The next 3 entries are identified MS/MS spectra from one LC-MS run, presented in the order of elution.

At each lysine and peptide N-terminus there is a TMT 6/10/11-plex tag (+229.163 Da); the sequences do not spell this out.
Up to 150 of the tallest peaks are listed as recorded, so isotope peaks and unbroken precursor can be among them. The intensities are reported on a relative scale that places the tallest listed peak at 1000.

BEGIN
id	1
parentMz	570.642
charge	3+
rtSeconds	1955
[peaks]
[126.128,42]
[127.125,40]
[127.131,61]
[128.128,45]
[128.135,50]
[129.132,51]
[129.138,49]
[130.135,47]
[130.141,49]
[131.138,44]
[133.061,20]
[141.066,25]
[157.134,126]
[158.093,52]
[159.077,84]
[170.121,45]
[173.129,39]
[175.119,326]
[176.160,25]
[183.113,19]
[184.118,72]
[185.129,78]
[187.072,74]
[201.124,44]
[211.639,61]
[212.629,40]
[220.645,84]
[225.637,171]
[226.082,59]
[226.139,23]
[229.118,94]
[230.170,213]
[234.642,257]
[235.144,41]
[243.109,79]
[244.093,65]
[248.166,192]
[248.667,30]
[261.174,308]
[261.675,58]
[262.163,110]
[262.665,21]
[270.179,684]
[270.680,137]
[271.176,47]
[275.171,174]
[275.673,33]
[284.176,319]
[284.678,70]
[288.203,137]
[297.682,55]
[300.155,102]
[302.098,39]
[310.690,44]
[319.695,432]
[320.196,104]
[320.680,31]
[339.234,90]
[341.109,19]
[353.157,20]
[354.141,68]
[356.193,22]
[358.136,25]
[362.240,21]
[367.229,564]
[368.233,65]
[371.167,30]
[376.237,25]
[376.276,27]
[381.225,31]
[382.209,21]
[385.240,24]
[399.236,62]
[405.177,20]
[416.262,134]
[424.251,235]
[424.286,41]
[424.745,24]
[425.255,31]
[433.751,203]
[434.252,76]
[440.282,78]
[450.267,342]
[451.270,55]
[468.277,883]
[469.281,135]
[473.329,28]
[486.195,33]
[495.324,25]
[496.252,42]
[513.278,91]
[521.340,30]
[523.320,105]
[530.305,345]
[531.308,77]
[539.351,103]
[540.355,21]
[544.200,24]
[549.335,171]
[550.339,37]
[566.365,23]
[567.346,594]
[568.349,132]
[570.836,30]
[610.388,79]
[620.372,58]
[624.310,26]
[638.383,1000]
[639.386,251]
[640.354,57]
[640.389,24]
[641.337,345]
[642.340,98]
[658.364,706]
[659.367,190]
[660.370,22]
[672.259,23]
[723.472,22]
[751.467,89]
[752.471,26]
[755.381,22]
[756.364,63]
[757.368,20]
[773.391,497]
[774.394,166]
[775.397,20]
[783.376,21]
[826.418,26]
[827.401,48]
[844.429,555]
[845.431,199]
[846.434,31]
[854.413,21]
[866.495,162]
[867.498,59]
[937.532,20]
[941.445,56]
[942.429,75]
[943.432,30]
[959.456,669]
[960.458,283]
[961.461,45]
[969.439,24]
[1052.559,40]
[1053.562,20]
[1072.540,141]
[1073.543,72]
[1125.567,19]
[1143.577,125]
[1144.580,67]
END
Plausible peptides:
1) HTVALDADQNQIR, confident, 99%
Modifications: only the fixed ones; Taxon: Drosophila melanogaster; Observed mass: 1708.904 Da
Interpreted peaks: 126.128 tag reporter, 127.125 tag reporter, 127.131 tag reporter, 128.128 tag reporter, 128.135 tag reporter, 129.132 tag reporter, 129.138 tag reporter, 130.135 tag reporter, 130.141 tag reporter, 131.138 tag reporter, 157.134 int(AL-CO), 158.093 y(1)-NH3+, 159.077 int(DA-CO), 173.129 int(TV-CO), 175.119 y(1)+, 183.113 int(TV-H2O), 184.118 b(1)++, 185.129 int(AL), 187.072 int(DA), 201.124 int(TV), 225.637 b(2)-H2O++, 226.139 b(2)-H2O++ 13C, 229.118 int(LD), 230.170 cleaved tag, 234.642 b(2)++, 235.144 b(2)++ 13C, 243.109 int(QN), 244.093 int(DQ), 271.176 y(2)-NH3+, 275.171 b(3)-H2O++, 275.673 b(3)-H2O++ 13C, 284.176 b(3)++, 284.678 b(3)++ 13C, 288.203 y(2)+, 300.155 int(ALD), 302.098 int(DAD), 310.690 b(4)-H2O++, 319.695 b(4)++, 320.196 b(4)++ 13C, 339.234 a(1)+, 356.193 int(NQI), 358.136 int(DQN), 367.229 b(1)+, 368.233 b(1)+ 13C, 371.167 int(QNQ), 376.237 b(5)++, 399.236 y(3)-NH3+, 416.262 y(3)+, 424.745 b(6)-H2O++, 433.751 b(6)++, 434.252 b(6)++ 13C, 440.282 a(2)+, 450.267 b(2)-H2O+, 451.270 b(2)-H2O+ 13C, 468.277 b(2)+, 469.281 b(2)+ 13C, 486.195 int(DQNQ), 513.278 y(4)-NH3+, 530.305 y(4)+, 531.308 y(4)+ 13C, 539.351 a(3)+, 540.355 a(3)+ 13C, 549.335 b(3)-H2O+, 550.339 b(3)-H2O+ 13C, 567.346 b(3)+, 568.349 b(3)+ 13C, 610.388 a(4)+, 620.372 b(4)-H2O+, 638.383 b(4)+, 639.386 b(4)+ 13C, 640.389 b(4)+ 13C2, 641.337 y(5)-NH3+, 642.340 y(5)-NH3+ 13C, 658.364 y(5)+, 659.367 y(5)+ 13C, 660.370 y(5)+ 13C2, 723.472 a(5)+, 751.467 b(5)+, 752.471 b(5)+ 13C, 755.381 y(6)-H2O+, 756.364 y(6)-NH3+, 757.368 y(6)-NH3+ 13C, 773.391 y(6)+, 774.394 y(6)+ 13C, 775.397 y(6)+ 13C2, 826.418 y(7)-H2O+, 827.401 y(7)-NH3+, 844.429 y(7)+, 845.431 y(7)+ 13C, 846.434 y(7)+ 13C2, 866.495 b(6)+, 867.498 b(6)+ 13C, 937.532 b(7)+, 941.445 y(8)-H2O+, 942.429 y(8)-NH3+, 943.432 y(8)-NH3+ 13C, 959.456 y(8)+, 960.458 y(8)+ 13C, 961.461 y(8)+ 13C2, 1052.559 b(8)+, 1053.562 b(8)+ 13C, 1072.540 y(9)+, 1073.543 y(9)+ 13C, 1125.567 y(10)-H2O+, 1143.577 y(10)+, 1144.580 y(10)+ 13C

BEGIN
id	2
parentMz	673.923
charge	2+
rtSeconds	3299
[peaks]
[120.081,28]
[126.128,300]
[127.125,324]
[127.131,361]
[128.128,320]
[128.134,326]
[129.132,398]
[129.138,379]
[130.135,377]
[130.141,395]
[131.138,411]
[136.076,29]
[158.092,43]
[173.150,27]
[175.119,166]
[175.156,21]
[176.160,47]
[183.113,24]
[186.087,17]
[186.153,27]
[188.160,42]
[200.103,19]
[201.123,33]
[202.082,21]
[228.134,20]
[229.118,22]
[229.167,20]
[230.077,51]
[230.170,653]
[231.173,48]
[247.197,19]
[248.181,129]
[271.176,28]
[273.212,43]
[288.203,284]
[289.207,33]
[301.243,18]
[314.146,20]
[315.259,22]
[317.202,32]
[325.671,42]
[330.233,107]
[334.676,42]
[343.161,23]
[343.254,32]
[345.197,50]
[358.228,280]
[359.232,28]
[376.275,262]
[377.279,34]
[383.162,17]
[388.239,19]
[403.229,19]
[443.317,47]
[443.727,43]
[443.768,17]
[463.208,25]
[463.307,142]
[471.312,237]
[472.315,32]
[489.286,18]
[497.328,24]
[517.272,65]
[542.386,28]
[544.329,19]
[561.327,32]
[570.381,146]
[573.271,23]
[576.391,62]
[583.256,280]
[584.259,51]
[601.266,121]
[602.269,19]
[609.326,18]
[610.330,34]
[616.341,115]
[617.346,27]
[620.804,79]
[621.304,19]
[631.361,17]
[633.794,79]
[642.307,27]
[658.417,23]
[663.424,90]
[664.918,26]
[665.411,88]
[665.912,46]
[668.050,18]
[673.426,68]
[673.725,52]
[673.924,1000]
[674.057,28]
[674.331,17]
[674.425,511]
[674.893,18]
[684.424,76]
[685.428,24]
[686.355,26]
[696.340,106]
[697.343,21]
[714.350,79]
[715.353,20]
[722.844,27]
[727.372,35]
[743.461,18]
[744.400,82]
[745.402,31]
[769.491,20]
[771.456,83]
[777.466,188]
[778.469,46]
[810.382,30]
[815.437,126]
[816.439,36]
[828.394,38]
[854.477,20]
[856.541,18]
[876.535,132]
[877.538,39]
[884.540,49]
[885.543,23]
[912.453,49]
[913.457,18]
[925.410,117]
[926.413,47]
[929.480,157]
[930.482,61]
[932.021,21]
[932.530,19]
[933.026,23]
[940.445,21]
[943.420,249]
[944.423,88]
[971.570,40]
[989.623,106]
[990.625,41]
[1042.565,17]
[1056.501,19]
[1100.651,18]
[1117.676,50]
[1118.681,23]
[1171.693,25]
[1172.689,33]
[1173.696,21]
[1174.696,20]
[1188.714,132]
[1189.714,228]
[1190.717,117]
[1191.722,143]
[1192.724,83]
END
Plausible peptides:
1) QLVNSLSK, confident, 99%
Modifications: only the fixed ones; Taxon: Drosophila melanogaster; Observed mass: 1345.831 Da
Interpreted peaks: 126.128 tag reporter, 127.125 tag reporter, 127.131 tag reporter, 128.128 tag reporter, 128.134 tag reporter, 129.132 tag reporter, 129.138 tag reporter, 130.135 tag reporter, 130.141 tag reporter, 131.138 tag reporter, 230.170 cleaved tag, 231.173 cleaved tag 13C, 330.233 a(1)+, 358.228 b(1)+, 359.232 b(1)+ 13C, 376.275 y(1)+, 377.279 y(1)+ 13C, 443.317 a(2)+, 463.307 y(2)+, 471.312 b(2)+, 472.315 b(2)+ 13C, 542.386 a(3)+, 570.381 b(3)+, 576.391 y(3)+, 663.424 y(4)+, 664.918 prec-H2O++, 665.411 prec-NH3++, 665.912 prec-NH3++ 13C, 673.924 prec++, 674.425 prec++ 13C, 684.424 b(4)+, 685.428 b(4)+ 13C, 743.461 a(5)+, 771.456 b(5)+, 777.466 y(5)+, 778.469 y(5)+ 13C, 856.541 a(6)+, 876.535 y(6)+, 877.538 y(6)+ 13C, 884.540 b(6)+, 885.543 b(6)+ 13C, 971.570 b(7)+, 989.623 y(7)+, 990.625 y(7)+ 13C

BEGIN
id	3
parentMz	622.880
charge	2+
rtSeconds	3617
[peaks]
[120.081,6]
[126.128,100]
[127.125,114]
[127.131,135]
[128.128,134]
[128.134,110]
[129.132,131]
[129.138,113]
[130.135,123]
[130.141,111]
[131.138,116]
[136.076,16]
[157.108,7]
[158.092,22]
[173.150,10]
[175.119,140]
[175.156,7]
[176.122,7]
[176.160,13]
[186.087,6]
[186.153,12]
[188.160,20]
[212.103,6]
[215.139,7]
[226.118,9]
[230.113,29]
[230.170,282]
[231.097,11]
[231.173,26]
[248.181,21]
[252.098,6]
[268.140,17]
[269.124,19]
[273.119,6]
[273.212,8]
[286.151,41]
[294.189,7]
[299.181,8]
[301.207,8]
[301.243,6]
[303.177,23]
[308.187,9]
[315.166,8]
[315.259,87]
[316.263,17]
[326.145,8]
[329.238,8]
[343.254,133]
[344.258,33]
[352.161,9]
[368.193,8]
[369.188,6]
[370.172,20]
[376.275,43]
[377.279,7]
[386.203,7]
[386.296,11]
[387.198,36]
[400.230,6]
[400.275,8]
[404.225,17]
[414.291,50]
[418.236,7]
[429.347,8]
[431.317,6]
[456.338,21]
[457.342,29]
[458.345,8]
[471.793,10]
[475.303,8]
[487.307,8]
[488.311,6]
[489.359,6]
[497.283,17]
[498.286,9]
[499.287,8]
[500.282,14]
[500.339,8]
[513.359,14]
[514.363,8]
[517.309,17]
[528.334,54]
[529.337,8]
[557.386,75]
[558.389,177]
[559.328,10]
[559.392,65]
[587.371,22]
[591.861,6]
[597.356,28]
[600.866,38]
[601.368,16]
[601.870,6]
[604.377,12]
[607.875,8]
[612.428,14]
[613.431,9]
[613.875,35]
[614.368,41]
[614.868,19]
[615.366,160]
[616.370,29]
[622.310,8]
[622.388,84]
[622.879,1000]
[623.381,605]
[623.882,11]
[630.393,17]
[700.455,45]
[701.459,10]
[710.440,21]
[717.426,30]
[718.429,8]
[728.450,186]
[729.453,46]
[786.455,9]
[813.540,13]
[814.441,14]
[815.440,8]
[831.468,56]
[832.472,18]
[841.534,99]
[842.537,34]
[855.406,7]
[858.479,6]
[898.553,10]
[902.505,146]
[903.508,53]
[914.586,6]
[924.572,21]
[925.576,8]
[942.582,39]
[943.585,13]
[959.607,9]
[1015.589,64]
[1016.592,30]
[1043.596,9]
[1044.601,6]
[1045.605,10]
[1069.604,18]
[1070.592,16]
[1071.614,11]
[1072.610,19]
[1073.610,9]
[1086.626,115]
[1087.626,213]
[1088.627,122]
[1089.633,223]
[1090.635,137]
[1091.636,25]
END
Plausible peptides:
1) LANSLLTQR, confident, 99%
Modifications: only the fixed ones; Observed mass: 1243.745 Da
Interpreted peaks: 126.128 tag reporter, 127.125 tag reporter, 127.131 tag reporter, 128.128 tag reporter, 128.134 tag reporter, 129.132 tag reporter, 129.138 tag reporter, 130.135 tag reporter, 130.141 tag reporter, 131.138 tag reporter, 157.108 y(1)-H2O+, 158.092 y(1)-NH3+, 175.119 y(1)+, 176.122 y(1)+ 13C, 186.087 int(AN), 212.103 int(TQ-H2O), 215.139 int(LT), 230.113 int(TQ), 230.170 cleaved tag, 231.173 cleaved tag 13C, 273.119 int(ANS), 286.151 y(2)-NH3+, 303.177 y(2)+, 315.166 int(NSL), 315.259 a(1)+, 316.263 a(1)+ 13C, 343.254 b(1)+, 344.258 b(1)+ 13C, 386.203 int(ANSL), 386.296 a(2)+, 387.198 y(3)-NH3+, 404.225 y(3)+, 414.291 b(2)+, 500.282 y(4)-NH3+, 500.339 a(3)+, 517.309 y(4)+, 528.334 b(3)+, 529.337 b(3)+ 13C, 587.371 a(4)+, 597.356 b(4)-H2O+, 613.875 prec-H2O++, 614.368 prec-NH3++, 614.868 prec-NH3++ 13C, 615.366 b(4)+, 616.370 b(4)+ 13C, 622.879 prec++, 623.381 prec++ 13C, 623.882 prec++ 13C2, 630.393 y(5)+, 700.455 a(5)+, 701.459 a(5)+ 13C, 710.440 b(5)-H2O+, 717.426 y(6)+, 718.429 y(6)+ 13C, 728.450 b(5)+, 729.453 b(5)+ 13C, 813.540 a(6)+, 814.441 y(7)-NH3+, 815.440 y(7)-NH3+ 13C, 831.468 y(7)+, 832.472 y(7)+ 13C, 841.534 b(6)+, 842.537 b(6)+ 13C, 902.505 y(8)+, 903.508 y(8)+ 13C, 914.586 a(7)+, 924.572 b(7)-H2O+, 925.576 b(7)-H2O+ 13C, 942.582 b(7)+, 943.585 b(7)+ 13C

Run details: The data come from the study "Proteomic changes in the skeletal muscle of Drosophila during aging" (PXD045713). The sample analysed here came from Drosophila melanogaster. Thoraces (50 per sample) homogenised in 8 M urea, LysC/trypsin digestion, TMT 10-plex labelling, pooled, basic pH reverse-phase fractionation, acidic pH C18 nanoLC-MS/MS on Orbitrap Fusion, data-dependent HCD. Conditions of this sample: run type: fraction series; strain: w1118; material: thorax (skeletal muscle), male; mixed conditions: age 1 week and 8 weeks; fraction: 7. Proteins were proteolysed with trypsin. The instrument was Orbitrap Fusion, and the fragmentation method was HCD.